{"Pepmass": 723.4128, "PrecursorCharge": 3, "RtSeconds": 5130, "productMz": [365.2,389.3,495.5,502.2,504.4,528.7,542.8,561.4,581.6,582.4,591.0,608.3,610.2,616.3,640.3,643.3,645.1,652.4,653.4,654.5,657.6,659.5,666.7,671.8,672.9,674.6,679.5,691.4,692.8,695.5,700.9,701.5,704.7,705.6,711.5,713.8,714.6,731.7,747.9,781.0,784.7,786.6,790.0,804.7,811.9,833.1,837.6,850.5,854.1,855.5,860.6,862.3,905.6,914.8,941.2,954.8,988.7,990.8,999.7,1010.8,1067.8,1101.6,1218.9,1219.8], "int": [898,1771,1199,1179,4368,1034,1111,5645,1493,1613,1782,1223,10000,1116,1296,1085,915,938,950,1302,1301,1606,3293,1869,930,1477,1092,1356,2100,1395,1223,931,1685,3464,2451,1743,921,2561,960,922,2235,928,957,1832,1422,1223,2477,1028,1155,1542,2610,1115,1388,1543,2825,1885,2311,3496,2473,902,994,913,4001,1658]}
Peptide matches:
1. GIVASTAALAVLLQEGIGDTIR [confident, 99%]
Modified residues: none; Formula: C95H166N26O31; Theoretical neutral mass: 2167.2212 Da; Mass error: -2.1 ppm; Backbone bonds with an ion: 13 of 21; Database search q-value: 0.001; Order not fixed by the main ion series: G1-I2, V3-A4, S5-L9, T20-R22
Peak identities:
y3 389.3
y4 504.4
y5 561.4
b13++ 591.0
b8-H2O 653.4
y12++ or y6-NH3 657.6
y6 674.6
y7 731.7
b9 784.7
b17++ 804.7
b18++ 833.1
b10-H2O 837.6
b10 855.5
y8 860.6
y18++ 914.8
b20++ or y19-H2O++ 941.2
b11 954.8
y9 988.7
y20-H2O++ 990.8
y20++ 999.7
b12 1067.8
y10 1101.6

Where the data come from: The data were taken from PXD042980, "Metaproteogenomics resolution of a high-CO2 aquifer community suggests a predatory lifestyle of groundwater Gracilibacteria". Conditions of this sample: organism: groundwater microbial community; material: filtered groundwater biomass; setting: high-CO2 cold-water geyser groundwater; extract: SDS protein extract, in-gel tryptic digest. Proteolytic enzyme: trypsin. These are CID spectra acquired on LTQ Orbitrap Elite. Fragment m/z values are accurate only to about 0.5.